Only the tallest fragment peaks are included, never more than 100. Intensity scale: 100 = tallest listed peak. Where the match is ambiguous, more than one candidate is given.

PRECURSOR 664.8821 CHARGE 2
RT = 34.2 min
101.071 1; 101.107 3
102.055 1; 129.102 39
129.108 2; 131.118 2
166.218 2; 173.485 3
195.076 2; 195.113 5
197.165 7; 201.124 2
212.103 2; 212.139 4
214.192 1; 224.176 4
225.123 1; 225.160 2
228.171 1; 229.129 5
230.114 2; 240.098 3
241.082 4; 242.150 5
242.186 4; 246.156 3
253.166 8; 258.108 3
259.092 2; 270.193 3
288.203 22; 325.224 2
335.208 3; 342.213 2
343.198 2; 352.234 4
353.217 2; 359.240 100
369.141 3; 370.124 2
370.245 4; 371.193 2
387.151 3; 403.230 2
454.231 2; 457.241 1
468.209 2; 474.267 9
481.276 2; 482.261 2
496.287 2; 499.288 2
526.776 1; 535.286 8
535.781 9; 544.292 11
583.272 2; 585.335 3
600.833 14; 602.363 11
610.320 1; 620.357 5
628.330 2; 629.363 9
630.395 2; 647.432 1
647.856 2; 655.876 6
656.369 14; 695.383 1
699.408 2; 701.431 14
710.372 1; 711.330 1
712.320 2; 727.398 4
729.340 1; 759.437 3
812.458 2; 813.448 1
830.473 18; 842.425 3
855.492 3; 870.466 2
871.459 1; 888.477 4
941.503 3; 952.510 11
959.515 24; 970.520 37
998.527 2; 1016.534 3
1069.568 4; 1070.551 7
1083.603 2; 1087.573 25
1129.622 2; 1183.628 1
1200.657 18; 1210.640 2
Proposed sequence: KLQEEVKDLRA - firm, 99%
Molecular formula: C57H101N17O19
Theoretical neutral mass: 1327.7460 Da
Explained intensity: 74%
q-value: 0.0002
Residues the ladder does not order: none
Peak labels: 246.156 [y2] | 359.240 [y3] | 474.267 [y4] | 602.363 [y5] | 701.431 [y6] | 830.473 [y7] | 959.515 [y8] | 1087.573 [y9] | 544.292 [y9++] | 1200.657 [y10] | 600.833 [y10++] | 242.186 [b2] | 370.245 [b3] | 499.288 [b4] | 628.330 [b5] | 727.398 [b6] | 855.492 [b7] | 970.520 [b8] | 1083.603 [b9] | 620.357 [b10++] | 229.129 [y2-NH3] | 342.213 [y3-NH3] | 457.241 [y4-NH3] | 585.335 [y5-NH3] | 812.458 [y7-H2O] | 813.448 [y7-NH3] | 941.503 [y8-H2O] | 1069.568 [y9-H2O] | 1070.551 [y9-NH3] | 535.286 [y9-H2O++] | 535.781 [y9-NH3++] | 1183.628 [y10-NH3] | 224.176 [b2-H2O] | 225.160 [b2-NH3] | 352.234 [b3-H2O] | 353.217 [b3-NH3] | 481.276 [b4-H2O] | 482.261 [b4-NH3] | 610.320 [b5-H2O] | 710.372 [b6-NH3] | 952.510 [b8-H2O] | 101.107 [a1] | 214.192 [a2] | 699.408 [a6] | 655.876 [prec-H2O++] | 656.369 [prec-NH3++] | 228.171 [VK internal] | 230.114 [QE-CO internal] | 240.098 [QE-H2O internal] | 241.082 [EE-H2O internal] | 242.150 [LQ internal] | 258.108 [QE internal] | 259.092 [EE internal] | 270.193 [LR internal] | 343.198 [VKD internal] | 369.141 [QEE-H2O internal] | 371.193 [LQE internal] | 387.151 [QEE internal] | 101.071 [Q immonium] | 102.055 [E immonium]

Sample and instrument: The biological source of the sample is Homo sapiens. Sample preparation did not include digestion with a protease. The peptide ions were fragmented by HCD; the mass spectrometer was Orbitrap Fusion.